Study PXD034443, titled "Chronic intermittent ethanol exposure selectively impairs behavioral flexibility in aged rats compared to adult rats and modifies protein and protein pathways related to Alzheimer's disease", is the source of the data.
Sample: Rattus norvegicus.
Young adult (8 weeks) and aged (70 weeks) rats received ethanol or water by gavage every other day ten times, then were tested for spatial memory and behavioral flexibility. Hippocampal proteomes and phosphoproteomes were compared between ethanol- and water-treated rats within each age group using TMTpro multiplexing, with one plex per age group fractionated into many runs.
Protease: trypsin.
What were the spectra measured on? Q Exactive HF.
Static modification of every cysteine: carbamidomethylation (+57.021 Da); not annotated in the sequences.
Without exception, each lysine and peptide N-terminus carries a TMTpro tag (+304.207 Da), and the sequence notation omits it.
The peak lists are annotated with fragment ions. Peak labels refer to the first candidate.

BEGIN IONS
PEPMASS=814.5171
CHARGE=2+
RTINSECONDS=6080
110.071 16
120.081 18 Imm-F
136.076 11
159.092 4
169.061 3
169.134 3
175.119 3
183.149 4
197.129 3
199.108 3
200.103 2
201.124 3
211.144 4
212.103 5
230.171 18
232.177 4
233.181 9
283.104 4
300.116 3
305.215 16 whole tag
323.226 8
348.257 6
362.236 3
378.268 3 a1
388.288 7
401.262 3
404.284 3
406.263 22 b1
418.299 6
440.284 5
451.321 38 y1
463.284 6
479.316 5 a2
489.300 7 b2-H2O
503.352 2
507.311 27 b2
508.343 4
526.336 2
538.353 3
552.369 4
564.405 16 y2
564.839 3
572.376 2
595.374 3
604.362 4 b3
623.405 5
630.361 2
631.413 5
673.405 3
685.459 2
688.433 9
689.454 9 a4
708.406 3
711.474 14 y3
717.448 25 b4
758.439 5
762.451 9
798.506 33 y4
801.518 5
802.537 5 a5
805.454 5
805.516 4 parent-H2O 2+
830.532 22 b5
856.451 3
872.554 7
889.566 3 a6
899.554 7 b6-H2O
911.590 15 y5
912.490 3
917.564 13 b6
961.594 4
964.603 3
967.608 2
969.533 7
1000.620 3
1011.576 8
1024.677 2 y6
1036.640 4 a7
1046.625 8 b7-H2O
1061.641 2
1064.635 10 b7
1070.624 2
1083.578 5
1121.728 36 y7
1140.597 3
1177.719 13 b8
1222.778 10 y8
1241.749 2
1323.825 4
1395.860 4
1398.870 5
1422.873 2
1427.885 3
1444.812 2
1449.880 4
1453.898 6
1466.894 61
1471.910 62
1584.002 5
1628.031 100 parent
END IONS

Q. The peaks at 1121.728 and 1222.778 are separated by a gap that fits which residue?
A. The gap equals 101.050 and corresponds to threonine (T), which has a residue mass of 101.048.

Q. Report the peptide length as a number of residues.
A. Peptide length = 9 residues.

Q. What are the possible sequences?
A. TTPLLSFLK
Posterior probability: 0.99
Lower-ranked matches: none found

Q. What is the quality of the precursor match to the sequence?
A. Referenced to the computed m/z of 814.5176, the error is -0.6 ppm.